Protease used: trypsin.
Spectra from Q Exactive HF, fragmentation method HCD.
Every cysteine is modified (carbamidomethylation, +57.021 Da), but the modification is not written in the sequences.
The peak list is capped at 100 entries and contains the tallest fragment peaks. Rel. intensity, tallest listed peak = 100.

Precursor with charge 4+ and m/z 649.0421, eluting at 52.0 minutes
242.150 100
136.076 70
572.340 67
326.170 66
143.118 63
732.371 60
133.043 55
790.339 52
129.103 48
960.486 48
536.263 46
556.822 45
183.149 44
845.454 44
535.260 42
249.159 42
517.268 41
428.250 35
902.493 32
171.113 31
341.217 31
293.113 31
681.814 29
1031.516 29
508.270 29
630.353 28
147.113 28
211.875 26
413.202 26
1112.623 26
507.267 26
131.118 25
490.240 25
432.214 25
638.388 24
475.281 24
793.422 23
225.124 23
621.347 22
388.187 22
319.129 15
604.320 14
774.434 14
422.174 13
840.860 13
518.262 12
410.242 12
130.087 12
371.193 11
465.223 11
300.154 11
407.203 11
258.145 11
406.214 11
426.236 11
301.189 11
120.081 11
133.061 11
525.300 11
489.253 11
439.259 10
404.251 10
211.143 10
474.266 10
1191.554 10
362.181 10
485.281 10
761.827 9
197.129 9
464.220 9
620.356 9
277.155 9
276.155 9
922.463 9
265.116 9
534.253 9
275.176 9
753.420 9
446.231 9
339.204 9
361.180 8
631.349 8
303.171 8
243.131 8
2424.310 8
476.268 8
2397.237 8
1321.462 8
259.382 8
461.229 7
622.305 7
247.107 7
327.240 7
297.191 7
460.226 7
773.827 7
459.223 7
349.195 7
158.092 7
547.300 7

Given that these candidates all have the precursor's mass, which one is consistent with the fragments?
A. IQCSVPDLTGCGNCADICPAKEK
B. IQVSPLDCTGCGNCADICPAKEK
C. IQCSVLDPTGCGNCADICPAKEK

Answer: B, IQVSPLDCTGCGNCADICPAKEK. Number of matched b and y ions: 15 for A, 20 for B and 15 for C.

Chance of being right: 0.99
Annotated peaks: 242.150 = b2 | 572.340 = y5 | 326.170 = int PLD | 732.371 = y6 | 133.043 = imm(C(cam)) | 790.339 = y14(2+) | 129.103 = y1-18 | 960.486 = y8 | 845.454 = y7 | 428.250 = b4 | 341.217 = b3 | 681.814 = y12(2+) | 1031.516 = y9 | 508.270 = b5-17 | 147.113 = y1 | 413.202 = int SPLD | 638.388 = b6 | 475.281 = y4 | 225.124 = b2-17 | 840.860 = y15(2+) | 410.242 = b4-18 | 130.087 = y1-17 | 300.154 = int ADI | 258.145 = y2-18 | 426.236 = int PAKE | 525.300 = b5 | 404.251 = y3 | 1191.554 = y10 | 761.827 = y13(2+) | 276.155 = y2 | 753.420 = b7 | 297.191 = int PAK